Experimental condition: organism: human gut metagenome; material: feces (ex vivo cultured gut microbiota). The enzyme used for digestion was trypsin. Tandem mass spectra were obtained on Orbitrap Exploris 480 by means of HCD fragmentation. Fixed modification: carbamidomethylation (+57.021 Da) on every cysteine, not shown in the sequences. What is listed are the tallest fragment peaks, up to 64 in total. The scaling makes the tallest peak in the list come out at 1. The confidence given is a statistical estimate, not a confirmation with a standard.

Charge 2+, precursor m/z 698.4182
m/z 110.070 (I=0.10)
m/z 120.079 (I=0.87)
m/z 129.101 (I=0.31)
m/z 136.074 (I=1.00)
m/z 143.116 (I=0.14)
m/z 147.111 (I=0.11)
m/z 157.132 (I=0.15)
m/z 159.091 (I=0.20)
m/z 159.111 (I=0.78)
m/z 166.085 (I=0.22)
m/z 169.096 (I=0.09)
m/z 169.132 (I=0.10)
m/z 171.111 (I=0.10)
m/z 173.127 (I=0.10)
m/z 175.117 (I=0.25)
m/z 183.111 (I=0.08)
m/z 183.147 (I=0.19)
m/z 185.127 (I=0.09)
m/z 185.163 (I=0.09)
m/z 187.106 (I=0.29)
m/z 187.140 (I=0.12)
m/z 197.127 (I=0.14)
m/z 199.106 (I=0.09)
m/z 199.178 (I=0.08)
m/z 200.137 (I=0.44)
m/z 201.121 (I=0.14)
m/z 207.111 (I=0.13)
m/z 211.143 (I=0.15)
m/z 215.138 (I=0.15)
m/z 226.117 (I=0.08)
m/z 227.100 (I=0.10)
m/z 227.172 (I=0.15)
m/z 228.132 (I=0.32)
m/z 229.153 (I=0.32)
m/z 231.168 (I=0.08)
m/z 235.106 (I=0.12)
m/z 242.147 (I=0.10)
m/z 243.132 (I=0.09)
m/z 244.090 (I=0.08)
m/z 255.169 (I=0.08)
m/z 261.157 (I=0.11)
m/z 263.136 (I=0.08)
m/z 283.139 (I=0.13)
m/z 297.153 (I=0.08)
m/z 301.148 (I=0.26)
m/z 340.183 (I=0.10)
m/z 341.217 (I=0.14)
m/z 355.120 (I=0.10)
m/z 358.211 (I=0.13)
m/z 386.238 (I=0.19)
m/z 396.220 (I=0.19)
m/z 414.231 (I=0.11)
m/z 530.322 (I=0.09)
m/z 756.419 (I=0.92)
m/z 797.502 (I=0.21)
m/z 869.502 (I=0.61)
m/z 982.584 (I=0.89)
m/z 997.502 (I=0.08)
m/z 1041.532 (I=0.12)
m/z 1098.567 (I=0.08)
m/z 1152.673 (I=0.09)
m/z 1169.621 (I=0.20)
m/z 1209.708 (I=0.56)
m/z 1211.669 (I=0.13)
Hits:
#1 SVGGIILPELLER [99%]
Chemical formula: C63H110N16O19 | Calculated mass: 1394.8133 Da | Error: +6.1 ppm | Intensity explained: 43% | Bond coverage: 7 of 12 | Observed mass: 1394.822 Da | Specificity: one end was not made by the enzyme | Residues whose order the peaks leave open: S1-V2, P8-E9, L10-E12
Explained peaks: 159.11 is a2, 169.10 is b2-H2O, 175.12 is y1, 187.11 is b2, 226.12 is b3-H2O, 228.13 is int(GGI), 283.14 is b4-H2O, 301.15 is b4, 340.18 is int(LPE), 341.22 is int(GGII), 386.24 is a5, 396.22 is b5-H2O, 414.23 is b5, 530.32 is y4, 756.42 is y6, 869.50 is y7, 982.58 is y8, 1209.71 is y11